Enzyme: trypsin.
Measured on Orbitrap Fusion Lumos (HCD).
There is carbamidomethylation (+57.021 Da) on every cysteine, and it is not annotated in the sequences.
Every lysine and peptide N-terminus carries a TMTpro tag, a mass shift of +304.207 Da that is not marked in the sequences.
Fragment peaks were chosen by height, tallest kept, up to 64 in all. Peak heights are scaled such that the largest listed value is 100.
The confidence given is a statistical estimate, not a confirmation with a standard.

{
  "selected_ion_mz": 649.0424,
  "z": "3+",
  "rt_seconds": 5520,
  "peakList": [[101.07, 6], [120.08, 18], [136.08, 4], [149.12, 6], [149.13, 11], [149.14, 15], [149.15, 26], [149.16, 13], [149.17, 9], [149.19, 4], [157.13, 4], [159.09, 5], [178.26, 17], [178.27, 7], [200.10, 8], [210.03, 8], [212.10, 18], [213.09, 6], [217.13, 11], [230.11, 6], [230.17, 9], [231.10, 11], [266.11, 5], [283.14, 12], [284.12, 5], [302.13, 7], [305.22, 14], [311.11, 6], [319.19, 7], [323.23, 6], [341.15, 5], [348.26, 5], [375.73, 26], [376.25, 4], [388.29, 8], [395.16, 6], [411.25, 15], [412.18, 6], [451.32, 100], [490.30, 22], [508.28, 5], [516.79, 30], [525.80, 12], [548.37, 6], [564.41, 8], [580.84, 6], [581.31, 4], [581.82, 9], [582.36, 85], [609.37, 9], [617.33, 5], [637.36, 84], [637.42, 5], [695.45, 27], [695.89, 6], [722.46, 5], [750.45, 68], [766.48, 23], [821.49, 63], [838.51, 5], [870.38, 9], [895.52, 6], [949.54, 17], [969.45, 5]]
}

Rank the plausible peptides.
1. ANFLAQTEALMK (confidence 99%)

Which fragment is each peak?
101.07 = imm. Q, 120.08 = imm. F, 200.10 = int AQ, 212.10 = int QT-H2O, 213.09 = int TE-H2O, 230.11 = int QT, 231.10 = int TE, 284.12 = int TEA-H2O, 302.13 = int TEA, 305.22 = tag ion, 348.26 = a1, 376.25 = b1, 451.32 = y1, 490.30 = b2, 582.36 = y2, 609.37 = a3, 637.36 = b3, 695.45 = y3, 722.46 = a4, 750.45 = b4, 766.48 = y4, 821.49 = b5, 895.52 = y5, 949.54 = b6

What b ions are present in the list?
b1, b2, b3, b4, b5 and b6.

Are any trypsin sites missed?
No site was missed.

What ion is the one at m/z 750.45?
The signal at m/z 750.45 corresponds to b4, namely the first 4 residues (ANFL), charge 1+.

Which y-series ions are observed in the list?
y1, y2, y3, y4 and y5.